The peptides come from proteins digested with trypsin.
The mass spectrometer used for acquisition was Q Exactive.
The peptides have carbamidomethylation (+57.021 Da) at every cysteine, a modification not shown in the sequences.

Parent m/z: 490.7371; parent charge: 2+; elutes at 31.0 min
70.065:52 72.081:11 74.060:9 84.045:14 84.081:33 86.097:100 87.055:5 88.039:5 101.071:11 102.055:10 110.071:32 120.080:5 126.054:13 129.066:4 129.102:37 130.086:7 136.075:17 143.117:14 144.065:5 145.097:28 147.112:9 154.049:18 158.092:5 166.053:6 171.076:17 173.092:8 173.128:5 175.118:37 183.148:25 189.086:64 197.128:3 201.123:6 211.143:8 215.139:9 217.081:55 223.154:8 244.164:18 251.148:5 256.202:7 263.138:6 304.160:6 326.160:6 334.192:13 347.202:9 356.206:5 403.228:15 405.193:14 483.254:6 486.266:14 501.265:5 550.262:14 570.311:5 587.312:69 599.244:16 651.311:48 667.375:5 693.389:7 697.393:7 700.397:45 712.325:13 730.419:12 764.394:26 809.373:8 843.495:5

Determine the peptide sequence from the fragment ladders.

Precursor (2+) at m/z 490.7371: neutral mass 979.460 Da.

The y-ion series, read from the C-terminus, with a start of 19.018 (water plus a proton):
y1 175.118: +156.100 = R
y2 304.160: +129.042 = E
y3 403.228: +99.068 = V
y4 550.262: +147.034 = M(+15.99)
y5 651.311: +101.049 = T
y6 764.394: +113.083 = L/I
MH+ - last y ion: 216.07 = a gap that fits D + T, or E + S (order open)

Partial sequence: [216.07 Da]LTM[Oxidation]VER. Mass does not tell L from I, so L stands for either.

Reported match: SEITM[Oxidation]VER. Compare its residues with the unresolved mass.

SE accounts for the 216.07 gap (calc. 216.075).
Calculated mass 979.464 Da; observed 979.460 Da.

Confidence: fairly confident, 90%
Fragment ions:
72.08  immonium V
74.06  immonium T
84.05  immonium E-H2O
86.10  immonium L/I
102.06  immonium E
158.09  y1-NH3
175.12  y1
189.09  a2
217.08  b2
304.16  y2
326.16  y5²⁺
403.23  y3
486.27  y4-CH4SO
550.26  y4
587.31  y5-CH4SO
651.31  y5
700.40  y6-CH4SO
764.39  y6